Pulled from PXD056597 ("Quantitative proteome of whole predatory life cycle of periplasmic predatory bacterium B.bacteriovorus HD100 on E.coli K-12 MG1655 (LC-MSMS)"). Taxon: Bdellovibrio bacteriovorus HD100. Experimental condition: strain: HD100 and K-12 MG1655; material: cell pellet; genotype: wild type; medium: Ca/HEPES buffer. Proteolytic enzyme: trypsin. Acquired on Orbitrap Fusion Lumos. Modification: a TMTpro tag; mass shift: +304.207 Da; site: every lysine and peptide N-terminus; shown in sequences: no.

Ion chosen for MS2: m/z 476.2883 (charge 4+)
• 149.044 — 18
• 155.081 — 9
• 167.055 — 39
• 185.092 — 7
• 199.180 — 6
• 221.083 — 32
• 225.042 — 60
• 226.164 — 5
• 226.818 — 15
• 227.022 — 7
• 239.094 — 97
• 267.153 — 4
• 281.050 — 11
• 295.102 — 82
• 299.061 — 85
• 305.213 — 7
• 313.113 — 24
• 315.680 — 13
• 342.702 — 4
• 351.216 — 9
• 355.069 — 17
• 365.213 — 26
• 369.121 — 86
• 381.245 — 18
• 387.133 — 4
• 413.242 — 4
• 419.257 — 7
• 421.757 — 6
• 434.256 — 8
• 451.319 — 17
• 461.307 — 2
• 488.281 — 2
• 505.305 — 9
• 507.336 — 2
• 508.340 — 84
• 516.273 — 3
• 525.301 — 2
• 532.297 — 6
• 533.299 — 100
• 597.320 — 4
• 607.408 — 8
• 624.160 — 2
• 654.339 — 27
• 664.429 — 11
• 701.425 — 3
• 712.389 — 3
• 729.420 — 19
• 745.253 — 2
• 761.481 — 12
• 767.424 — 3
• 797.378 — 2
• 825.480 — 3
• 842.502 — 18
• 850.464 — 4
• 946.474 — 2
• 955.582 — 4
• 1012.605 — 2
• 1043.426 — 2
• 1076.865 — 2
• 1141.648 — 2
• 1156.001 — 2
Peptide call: NNPVLIGEPGVGK [very high]
Elemental formula: C73[13C]14H146N18[15N]4O24 | Theoretical neutral mass: 1901.1231 Da | Precursor error: +0.5 ppm | Matched intensity: 31% | Cleavages seen: 11 of 12 | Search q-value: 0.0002 | Order taken from the database: P3-V4
Matched peaks:
y1 451.319
y1(2+) 226.164
y2 508.340
y3 607.408
y4 664.429
y5 761.481
y5(2+) 381.245
b1 419.257
b2 533.299
b4 729.420
b5 842.502
b6 955.582
b7 1012.605
b8 1141.648
b2-NH3 516.273
b4-NH3 712.389
b5-NH3 825.480
a2 505.305
a4 701.425
cleaved tag 305.213